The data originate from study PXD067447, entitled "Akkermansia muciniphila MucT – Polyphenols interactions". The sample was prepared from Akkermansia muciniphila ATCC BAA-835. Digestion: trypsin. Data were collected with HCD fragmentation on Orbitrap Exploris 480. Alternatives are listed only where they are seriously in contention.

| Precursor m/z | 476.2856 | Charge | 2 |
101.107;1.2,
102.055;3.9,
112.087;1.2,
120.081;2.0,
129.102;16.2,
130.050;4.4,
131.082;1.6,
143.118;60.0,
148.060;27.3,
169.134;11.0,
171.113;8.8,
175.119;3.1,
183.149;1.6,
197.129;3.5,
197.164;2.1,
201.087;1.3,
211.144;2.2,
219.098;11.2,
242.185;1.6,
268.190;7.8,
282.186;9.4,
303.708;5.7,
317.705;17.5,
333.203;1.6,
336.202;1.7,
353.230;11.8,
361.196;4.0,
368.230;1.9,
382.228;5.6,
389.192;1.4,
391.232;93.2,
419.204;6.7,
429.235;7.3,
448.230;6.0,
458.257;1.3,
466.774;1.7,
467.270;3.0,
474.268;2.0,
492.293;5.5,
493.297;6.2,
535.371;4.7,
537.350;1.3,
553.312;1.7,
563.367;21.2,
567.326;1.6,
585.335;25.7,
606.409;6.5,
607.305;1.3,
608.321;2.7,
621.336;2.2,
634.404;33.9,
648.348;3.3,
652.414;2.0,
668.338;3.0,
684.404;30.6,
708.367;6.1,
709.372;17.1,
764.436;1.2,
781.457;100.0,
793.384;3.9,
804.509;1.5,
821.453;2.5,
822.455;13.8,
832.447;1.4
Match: GIPVRPLAE
Probability correct: 99%
Modified residues: none
Formula: C43H74N12O12
Mass error: +1.8 ppm
Source protein: Imidazole glycerol phosphate synthase subunit HisF (hisF, B2UQA2)
Location: 247-255
Taxon: Akkermansia muciniphila
Observed mass: 950.557 Da
Stretches of unproven order: G1-I2, P6-L7
Explained peaks: imm. E at 102.055, imm. R-NH3 at 112.087, y1-H2O at 130.050, a2 at 143.118, y1 at 148.060, int(PV-CO) at 169.134, b2 at 171.113, int(IP-CO) at 183.149, int(PV) at 197.129, y2-H2O at 201.087, int(IP) at 211.144, y2 at 219.098, int(PVR) at 353.230, y7-H2O++ at 382.228, y7++ at 391.232, y4 at 429.235, int(PVRPL) at 563.367, y5-H2O at 567.326, y5 at 585.335, int(PVRPLA) at 634.404, y6 at 684.404, y7-NH3 at 764.436, y7 at 781.457, b8 at 804.509